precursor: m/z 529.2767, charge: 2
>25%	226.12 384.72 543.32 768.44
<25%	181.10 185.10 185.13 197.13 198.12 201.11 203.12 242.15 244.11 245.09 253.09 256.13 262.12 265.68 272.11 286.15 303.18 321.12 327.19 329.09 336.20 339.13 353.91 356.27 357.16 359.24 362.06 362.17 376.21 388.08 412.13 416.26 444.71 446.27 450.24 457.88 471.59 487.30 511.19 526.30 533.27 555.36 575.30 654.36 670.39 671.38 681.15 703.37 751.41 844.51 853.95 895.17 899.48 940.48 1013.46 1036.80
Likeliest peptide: GTMPQPSALR
Estimated probability: 99%
Close rivals: none in contention
Chemical formula: C44H76N14O14S | Theoretical neutral mass: 1056.5386 Da | Explained intensity: 81% | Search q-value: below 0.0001 | Protein: Uncharacterized protein (CTHT_0062650, G0SE67) | Position in protein: 609-618 | Organism: Chaetomium thermophilum | Observed mass: 1056.539 Da | Order taken from the database: G1-T2, A8-R10
Ions assigned: internal AL at 185.13; internal PQ-CO at 198.12; internal PQ at 226.12; internal PSA at 256.13; a(3) at 262.12; b(3)-H2O at 272.11; y(6)-H2O^2 at 327.19; y(6)^2 at 336.20; internal MPQ at 357.16; y(3) at 359.24; y(7)-NH3^2 at 376.21; y(7)^2 at 384.72; y(4) at 446.27; y(8)^2 at 450.24; y(5)-NH3 at 526.30; y(5) at 543.32; y(6)-NH3 at 654.36; y(6) at 671.38; y(7)-NH3 at 751.41; y(7) at 768.44; y(8) at 899.48

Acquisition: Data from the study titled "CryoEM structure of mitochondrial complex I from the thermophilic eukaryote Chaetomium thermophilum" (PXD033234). This one is from Thermochaetoides thermophila. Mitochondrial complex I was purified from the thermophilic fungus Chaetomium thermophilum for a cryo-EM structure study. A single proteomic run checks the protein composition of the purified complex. Sample details: material: purified mitochondrial complex I. Digestion: trypsin. How were the spectra acquired? On Orbitrap Fusion Lumos, using HCD.